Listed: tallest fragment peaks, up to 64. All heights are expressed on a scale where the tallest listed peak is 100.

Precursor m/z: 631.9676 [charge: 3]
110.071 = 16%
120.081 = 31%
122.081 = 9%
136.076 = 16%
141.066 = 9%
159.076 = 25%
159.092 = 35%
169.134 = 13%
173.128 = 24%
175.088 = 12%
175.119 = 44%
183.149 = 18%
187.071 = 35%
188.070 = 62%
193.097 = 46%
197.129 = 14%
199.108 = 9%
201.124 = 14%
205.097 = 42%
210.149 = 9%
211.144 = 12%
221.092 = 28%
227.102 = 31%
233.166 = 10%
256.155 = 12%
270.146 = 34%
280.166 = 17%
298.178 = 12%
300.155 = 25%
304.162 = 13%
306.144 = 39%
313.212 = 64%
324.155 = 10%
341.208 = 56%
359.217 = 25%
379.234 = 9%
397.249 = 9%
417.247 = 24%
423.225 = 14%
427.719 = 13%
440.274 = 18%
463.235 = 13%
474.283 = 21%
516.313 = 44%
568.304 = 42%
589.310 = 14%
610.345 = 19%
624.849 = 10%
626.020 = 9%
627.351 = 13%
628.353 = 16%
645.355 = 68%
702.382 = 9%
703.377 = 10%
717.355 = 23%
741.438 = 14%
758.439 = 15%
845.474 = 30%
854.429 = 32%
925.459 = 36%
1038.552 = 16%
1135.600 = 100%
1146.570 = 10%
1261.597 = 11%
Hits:
  GELFWDDGESLEVLER - 99%
PTMs: none | Molecular formula: C84H124N20O30 | Calculated monoisotopic mass: 1892.8792 Da | Error: +0.9 ppm | Matched intensity: 30% | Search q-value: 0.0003 | Source protein: Lysosomal alpha-glucosidase (GAA, P10253) | Location: 855-870 | Organism: Homo sapiens
Ion assignments:
imm F: 120.081
a2+: 159.076
imm W: 159.092
y1+: 175.119
b2+: 187.071
b3+: 300.155
y2+: 304.162
y3+: 417.247
y4+: 516.313
y5-H2O+: 627.351
y5+: 645.355
y6+: 758.439
y7+: 845.474
y14++: 854.429
y10+: 1146.570
y11+: 1261.597

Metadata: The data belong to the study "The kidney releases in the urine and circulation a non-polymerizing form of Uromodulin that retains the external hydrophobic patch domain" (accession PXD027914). In terms of species, the sample is from Homo sapiens. Sample conditions: material: urine; method: Orbitrap Exploris 480, FAIMS 3 compensation voltages, 180 min gradient. Enzyme: trypsin. Fragmentation was done with HCD.